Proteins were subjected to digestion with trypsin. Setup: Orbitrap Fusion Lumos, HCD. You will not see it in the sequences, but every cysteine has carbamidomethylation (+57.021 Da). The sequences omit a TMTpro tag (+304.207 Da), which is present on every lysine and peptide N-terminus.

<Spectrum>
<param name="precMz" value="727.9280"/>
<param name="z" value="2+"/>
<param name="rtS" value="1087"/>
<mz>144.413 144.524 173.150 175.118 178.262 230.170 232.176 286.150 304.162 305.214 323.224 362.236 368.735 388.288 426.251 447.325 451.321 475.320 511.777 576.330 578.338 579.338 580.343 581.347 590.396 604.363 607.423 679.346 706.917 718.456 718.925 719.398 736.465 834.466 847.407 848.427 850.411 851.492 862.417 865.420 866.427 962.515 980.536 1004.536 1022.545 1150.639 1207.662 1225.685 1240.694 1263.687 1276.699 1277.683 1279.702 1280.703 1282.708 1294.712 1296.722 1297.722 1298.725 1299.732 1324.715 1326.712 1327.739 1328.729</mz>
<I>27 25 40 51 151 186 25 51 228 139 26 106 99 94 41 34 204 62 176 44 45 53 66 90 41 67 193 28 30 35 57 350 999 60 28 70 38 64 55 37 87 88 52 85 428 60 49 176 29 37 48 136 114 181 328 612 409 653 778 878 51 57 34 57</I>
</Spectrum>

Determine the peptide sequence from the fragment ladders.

Since the precursor at m/z 727.9280 has charge 2+, its neutral mass is 1453.841 Da.

y ions read from the C-terminal end; the starting point is water plus a proton (19.018):
y1 451.321: +432.303 = K(+304.21)
y2 607.423: +156.102 = R
y3 736.465: +129.042 = E
y4 851.492: +115.027 = D
y5 980.536: +129.044 = E
Delta mass, final y ion to intact peptide (MH+): 474.31 = a gap (could be A + V, or G + L/I, after taking off the terminal +304.21, in either order)

b ions read from the N-terminal end; the starting point is a proton (1.007):
b1 362.236: +361.229 = G with the terminal +304.21
b2 475.320: +113.084 = L/I
b3 604.363: +129.043 = E
b4 719.398: +115.035 = D
b5 848.427: +129.029 = E
b6 1004.536: +156.109 = R
Gap from the last b ion to MH+ - H2O: 432.30 = K(+304.21)

Match = GLEDERK, mass (calc.) = 1453.839 Da. The ladders do not distinguish L from I.

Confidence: very high, 99%
Assignments: 451.32 y_1 | 607.42 y_2 | 736.47 y_3 | 851.49 y_4 | 426.25 y_4^2 | 980.54 y_5 | 362.24 b_1 | 475.32 b_2 | 604.36 b_3 | 719.40 b_4 | 848.43 b_5 | 1004.54 b_6 | 590.40 y_2-NH3 | 718.46 y_3-H2O | 834.47 y_4-NH3 | 447.33 a_2 | 718.93 parent-H2O^2 | 305.21 tag ion